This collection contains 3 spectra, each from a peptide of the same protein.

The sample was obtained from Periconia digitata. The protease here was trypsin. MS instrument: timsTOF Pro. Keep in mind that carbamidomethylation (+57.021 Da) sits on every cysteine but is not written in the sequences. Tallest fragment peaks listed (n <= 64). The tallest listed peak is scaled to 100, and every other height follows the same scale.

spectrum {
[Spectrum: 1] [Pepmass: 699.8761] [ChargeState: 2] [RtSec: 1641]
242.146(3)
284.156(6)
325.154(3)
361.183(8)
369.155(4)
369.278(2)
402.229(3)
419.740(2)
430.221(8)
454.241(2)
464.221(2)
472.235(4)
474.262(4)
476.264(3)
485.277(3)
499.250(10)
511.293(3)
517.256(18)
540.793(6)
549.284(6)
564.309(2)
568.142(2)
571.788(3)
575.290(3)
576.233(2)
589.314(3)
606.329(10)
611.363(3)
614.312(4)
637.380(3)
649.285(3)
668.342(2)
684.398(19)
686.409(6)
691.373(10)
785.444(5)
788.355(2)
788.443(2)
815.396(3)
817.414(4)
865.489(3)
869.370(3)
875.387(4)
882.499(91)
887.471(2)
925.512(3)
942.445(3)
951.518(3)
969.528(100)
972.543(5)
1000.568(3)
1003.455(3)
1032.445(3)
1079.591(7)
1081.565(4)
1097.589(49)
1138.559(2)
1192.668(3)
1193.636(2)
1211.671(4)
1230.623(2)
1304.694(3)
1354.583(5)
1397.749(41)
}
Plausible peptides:
1. STIQSPTPLLDAR - confident
Annotation:
  361.183 y3
  474.262 y4
  684.398 y6
  785.444 y7
  882.499 y8
  969.528 y9
  485.277 y9²⁺
  1097.589 y10
  430.221 b4
  517.256 b5
  614.312 b6
  925.512 b9
  865.489 y8-NH3
  951.518 y9-H2O
  476.264 y9-H2O²⁺
  1079.591 y10-H2O
  540.793 y10-NH3²⁺
  1192.668 y11-H2O
  1193.636 y11-NH3
  284.156 b3-H2O
  499.250 b5-H2O
  402.229 a4
  691.373 precursor-NH3²⁺

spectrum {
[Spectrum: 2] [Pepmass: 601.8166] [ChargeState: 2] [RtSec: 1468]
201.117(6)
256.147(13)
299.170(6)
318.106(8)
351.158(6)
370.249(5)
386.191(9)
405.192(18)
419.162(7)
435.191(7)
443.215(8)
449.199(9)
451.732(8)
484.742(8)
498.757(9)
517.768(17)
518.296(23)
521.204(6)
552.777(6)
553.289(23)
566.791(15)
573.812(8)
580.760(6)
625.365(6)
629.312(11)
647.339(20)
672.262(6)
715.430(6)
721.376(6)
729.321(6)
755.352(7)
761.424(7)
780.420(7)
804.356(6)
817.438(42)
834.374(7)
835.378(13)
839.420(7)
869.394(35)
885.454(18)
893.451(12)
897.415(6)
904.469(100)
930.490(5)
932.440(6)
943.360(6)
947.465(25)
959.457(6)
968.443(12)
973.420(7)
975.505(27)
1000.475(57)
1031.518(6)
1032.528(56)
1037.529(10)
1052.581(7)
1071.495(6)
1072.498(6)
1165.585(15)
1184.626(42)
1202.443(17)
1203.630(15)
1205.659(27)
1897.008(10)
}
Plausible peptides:
1. GIGASGLELETR - confident
Annotation:
  518.296 y4
  647.339 y5
  817.438 y7
  904.469 y8
  975.505 y9
  1032.528 y10
  299.170 b4
  780.420 b9-H2O

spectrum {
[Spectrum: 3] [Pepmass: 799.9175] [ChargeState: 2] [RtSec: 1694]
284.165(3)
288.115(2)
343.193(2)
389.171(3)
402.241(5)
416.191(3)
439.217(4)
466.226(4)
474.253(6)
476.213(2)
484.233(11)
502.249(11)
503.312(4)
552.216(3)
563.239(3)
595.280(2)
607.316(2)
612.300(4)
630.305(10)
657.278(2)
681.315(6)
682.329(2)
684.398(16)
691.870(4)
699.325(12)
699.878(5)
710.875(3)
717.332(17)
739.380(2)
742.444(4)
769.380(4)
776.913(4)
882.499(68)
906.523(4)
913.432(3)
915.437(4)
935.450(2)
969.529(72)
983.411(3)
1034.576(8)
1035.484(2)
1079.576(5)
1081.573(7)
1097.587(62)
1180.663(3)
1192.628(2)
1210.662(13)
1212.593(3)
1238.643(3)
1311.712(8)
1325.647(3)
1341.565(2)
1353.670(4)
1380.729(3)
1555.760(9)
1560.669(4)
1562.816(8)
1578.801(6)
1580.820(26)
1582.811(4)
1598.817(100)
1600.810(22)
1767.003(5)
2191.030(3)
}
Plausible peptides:
1. AESTIQSPTPLLDAR - confident
Annotation:
  684.398 y6
  882.499 y8
  969.529 y9
  1097.587 y10
  1210.662 y11
  1311.712 y12
  699.878 y13²⁺
  288.115 b3
  389.171 b4
  502.249 b5
  630.305 b6
  717.332 b7
  915.437 b9
  1238.643 b12
  1353.670 b13
  1079.576 y10-H2O
  1380.729 y13-H2O
  484.233 b5-H2O
  612.300 b6-H2O
  699.325 b7-H2O
  474.253 a5
  1598.817 precursor
  343.193 internal TIQ

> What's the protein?
Fe2OG dioxygenase domain-containing protein (PDIGIT_LOCUS15265, A0A9W4UWM7).

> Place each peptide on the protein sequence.
AESTIQSPTPLLDAR (136-150), STIQSPTPLLDAR (138-150), GIGASGLELETR (274-285).

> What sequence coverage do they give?
7% (27 of 396 residues).